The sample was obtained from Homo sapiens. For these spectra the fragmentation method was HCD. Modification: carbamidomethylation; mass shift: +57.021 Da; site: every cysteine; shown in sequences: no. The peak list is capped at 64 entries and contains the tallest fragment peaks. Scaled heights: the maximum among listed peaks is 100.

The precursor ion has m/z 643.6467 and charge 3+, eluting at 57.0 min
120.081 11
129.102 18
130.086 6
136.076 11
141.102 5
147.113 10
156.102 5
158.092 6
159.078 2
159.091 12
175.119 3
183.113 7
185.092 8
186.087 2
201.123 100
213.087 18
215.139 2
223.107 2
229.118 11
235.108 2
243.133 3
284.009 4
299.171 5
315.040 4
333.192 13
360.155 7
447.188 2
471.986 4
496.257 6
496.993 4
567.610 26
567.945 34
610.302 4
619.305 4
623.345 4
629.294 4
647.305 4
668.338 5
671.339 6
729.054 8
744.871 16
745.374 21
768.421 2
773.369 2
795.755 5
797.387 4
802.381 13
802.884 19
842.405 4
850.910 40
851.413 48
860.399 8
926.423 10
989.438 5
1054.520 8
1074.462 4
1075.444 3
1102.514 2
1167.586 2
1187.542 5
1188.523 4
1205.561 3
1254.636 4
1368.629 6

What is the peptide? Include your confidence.
  DIPDFSSLKEETAYWK (0.99)

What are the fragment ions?
y1 +K = 147.113, y2 +W = 333.192, y3 +Y = 496.257, y5 +TA = 668.338, y6 +E = 797.387, y7 +E = 926.423, y8 +K = 1054.520, y10 +SL = 1254.636, y11++ +S = 671.339, y12++ +F = 744.871, y13++ +D = 802.381, y14++ +P = 850.910, y14+++ = 567.610, b2 +DI = 229.118, y1-H2O = 129.102, y1-NH3 = 130.086, y10-NH3++ = 619.305, y14-NH3++ = 842.405, a2 = 201.123, internal PD-CO = 185.092, internal PD = 213.087, internal FS = 235.108, internal PDF = 360.155, internal PDFS = 447.188, internal PDFSSL = 647.305, imm(F) = 120.081, imm(Y) = 136.076, imm(W) = 159.091, y14+++ isotope = 567.945, y12++ isotope = 745.374, y13++ isotope = 802.884, y14++ isotope = 851.413